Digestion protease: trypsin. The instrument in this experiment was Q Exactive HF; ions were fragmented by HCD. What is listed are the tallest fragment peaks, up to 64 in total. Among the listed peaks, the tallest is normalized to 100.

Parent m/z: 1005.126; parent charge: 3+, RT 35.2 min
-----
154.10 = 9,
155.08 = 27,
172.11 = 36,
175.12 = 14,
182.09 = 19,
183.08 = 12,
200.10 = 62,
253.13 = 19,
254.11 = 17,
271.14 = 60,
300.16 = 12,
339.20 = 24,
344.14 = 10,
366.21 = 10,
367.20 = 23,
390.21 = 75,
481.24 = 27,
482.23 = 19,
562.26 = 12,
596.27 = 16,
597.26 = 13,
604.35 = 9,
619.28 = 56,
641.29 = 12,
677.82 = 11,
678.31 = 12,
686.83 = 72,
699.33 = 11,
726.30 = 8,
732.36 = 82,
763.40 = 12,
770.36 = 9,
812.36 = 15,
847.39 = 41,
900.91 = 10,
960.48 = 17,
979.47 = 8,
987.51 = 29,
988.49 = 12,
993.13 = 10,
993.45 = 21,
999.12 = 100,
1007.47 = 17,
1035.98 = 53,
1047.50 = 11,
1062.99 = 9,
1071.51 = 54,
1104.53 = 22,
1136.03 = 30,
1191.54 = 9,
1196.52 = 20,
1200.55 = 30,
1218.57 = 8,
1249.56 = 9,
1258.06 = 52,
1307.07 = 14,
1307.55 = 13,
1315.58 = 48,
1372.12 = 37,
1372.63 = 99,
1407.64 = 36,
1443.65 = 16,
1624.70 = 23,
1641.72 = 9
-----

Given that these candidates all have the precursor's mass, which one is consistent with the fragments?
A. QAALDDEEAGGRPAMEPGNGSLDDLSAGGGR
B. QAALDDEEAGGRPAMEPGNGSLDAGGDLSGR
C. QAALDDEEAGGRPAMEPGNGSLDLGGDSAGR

Result: C, QAALDDEEAGGRPAMEPGNGSLDLGGDSAGR. Looking at matched b and y ions, we get 22 for A, 22 for B and 25 for C.

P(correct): 0.99
Peaks accounted for:
  999.12 precursor-H2O^3
  1372.63 y15
  732.36 y8
  390.21 y4
  686.83 y15^2
  200.10 b2
  271.14 b3
  619.28 y7
  1071.51 y23^2
  1035.98 y22^2
  1258.06 y26^2
  1315.58 y27^2
  847.39 y9
  1372.12 y28^2
  1407.64 y29^2
  172.11 a2
  1136.03 y24^2
  1200.55 y25^2
  155.08 int. PG
  481.24 b5-H2O
  1624.70 b16-NH3
  367.20 b4-NH3
  1104.53 y12
  1196.52 b12-NH3
  182.09 b2-H2O
  253.13 b3-H2O
  482.23 b5-NH3
  1007.47 y21^2
  960.48 y10
  254.11 b3-NH3
  596.27 b6-H2O
  812.36 b16-H2O^2
  175.12 y1
  1307.07 y27-NH3^2
  597.26 b6-NH3
  678.31 y15-NH3^2
  183.08 b2-NH3
  562.26 y6
  300.16 int. ALD
  1047.50 y11
  677.82 y15-H2O^2
  900.91 y19^2
  344.14 int. LDD
  366.21 b4-H2O
  1249.56 y26-NH3^2
  1191.54 y25-H2O^2
  1641.72 b16
  1062.99 y23-NH3^2
  726.30 b7-NH3
  1218.57 y13